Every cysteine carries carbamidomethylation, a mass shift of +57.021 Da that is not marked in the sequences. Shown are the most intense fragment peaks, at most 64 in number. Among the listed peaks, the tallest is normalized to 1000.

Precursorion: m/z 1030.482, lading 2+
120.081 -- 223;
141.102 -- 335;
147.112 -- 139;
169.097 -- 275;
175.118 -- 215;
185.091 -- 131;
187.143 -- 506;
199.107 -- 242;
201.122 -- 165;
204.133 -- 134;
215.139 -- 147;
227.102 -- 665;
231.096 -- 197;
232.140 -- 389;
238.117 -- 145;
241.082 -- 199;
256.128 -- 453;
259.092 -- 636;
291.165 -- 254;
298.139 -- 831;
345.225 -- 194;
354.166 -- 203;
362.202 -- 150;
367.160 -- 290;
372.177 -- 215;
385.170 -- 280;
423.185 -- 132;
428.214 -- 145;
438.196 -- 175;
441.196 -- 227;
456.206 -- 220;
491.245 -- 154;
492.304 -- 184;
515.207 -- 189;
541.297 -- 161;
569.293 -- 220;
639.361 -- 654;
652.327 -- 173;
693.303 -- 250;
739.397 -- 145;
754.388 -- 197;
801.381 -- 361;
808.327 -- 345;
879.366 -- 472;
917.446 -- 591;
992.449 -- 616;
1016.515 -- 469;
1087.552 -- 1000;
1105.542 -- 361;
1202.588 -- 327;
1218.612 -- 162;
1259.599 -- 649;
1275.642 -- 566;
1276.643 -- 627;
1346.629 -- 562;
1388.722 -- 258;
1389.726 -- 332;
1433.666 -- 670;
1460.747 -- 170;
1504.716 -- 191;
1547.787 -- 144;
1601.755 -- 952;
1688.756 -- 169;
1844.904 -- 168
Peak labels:
| m/z | ion |
|---|---|
| 175.118 | y1 +R |
| 232.140 | y2 +G |
| 345.225 | y3 +I |
| 639.361 | y5 +FF |
| 754.388 | y6 +D |
| 917.446 | y7 +Y |
| 1016.515 | y8 +V |
| 1087.552 | y9 +A |
| 1202.588 | y10 +N(+0.98) |
| 1259.599 | y11 +G |
| 1346.629 | y12 +S |
| 1433.666 | y13 +S |
| 1504.716 | y14 +A |
| 1601.755 | y15 +P |
| 801.381 | y15++ |
| 259.092 | b2 +EE |
| 372.177 | b3 +L |
| 241.082 | b2-H2O |
| 354.166 | b3-H2O |
| 441.196 | b4-H2O |
| 231.096 | a2 |
| 141.102 | internal-PA-CO |
| 169.097 | internal-PA |
| 185.091 | internal-SP |
| 201.122 | internal-LS |
| 238.117 | internal-SPA-H2O |
| 256.128 | internal-SPA |
| 515.207 | internal-PASSGN(+0.98) |
| 120.081 | immonium F |
Candidate: EELSPASSGN(+0.98)AVYDFFIGR (very high)
Molecular formula: C92H134N22O32
Monoisotopic mass: 2058.9535 Da
Share of listed intensity explained: 52%
From protein: Delta(14)-sterol reductase LBR (Lbr, Q3U9G9)
Protein's organism: Mus musculus
Neutral mass: 2058.949 Da
Residues the ladder does not order: none

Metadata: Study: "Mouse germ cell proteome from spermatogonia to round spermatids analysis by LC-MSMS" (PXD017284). Sampled organism(s): Mus musculus. Experimental condition: material: male germ cells; time: round spermatids; fraction: fraction 1. Proteolysis was carried out with trypsin. Note that the data were acquired on Q Exactive HF with HCD fragmentation.